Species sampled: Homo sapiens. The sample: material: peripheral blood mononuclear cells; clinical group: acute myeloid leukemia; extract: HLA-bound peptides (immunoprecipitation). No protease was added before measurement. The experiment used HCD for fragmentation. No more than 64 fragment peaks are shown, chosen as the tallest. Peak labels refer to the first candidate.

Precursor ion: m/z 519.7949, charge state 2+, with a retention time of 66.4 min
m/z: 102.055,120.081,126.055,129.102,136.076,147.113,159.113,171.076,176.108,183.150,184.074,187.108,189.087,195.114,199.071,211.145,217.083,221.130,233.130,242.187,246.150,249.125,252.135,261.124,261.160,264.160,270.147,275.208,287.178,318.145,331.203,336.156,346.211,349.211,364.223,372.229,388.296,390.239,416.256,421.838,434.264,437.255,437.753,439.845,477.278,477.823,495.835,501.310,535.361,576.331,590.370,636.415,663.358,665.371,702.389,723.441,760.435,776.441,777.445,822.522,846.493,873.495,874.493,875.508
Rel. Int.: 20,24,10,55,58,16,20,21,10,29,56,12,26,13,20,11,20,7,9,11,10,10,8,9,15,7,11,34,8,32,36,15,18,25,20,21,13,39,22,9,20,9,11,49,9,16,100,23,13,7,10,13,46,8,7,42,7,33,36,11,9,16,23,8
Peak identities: 102.06 (a1), 120.08 (imm(F)), 129.10 (y1-H2O), 147.11 (y1), 189.09 (a2), 199.07 (b2-H2O), 217.08 (b2), 275.21 (y2), 388.30 (y3), 535.36 (y4), 636.42 (y5), 723.44 (y6), 822.52 (y7)
Ranked matches: {"ESVSTFLKK": "99%"}
Precursor mass error: -0.4 ppm; Backbone bonds with an ion: 7 of 8; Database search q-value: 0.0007; Protein: Probable ATP-dependent RNA helicase DDX60 (DDX60, Q8IY21); Position in protein: 1144-1152; Species: Homo sapiens; Measured neutral mass: 1037.575 Da; Stretches of unproven order: E1-S2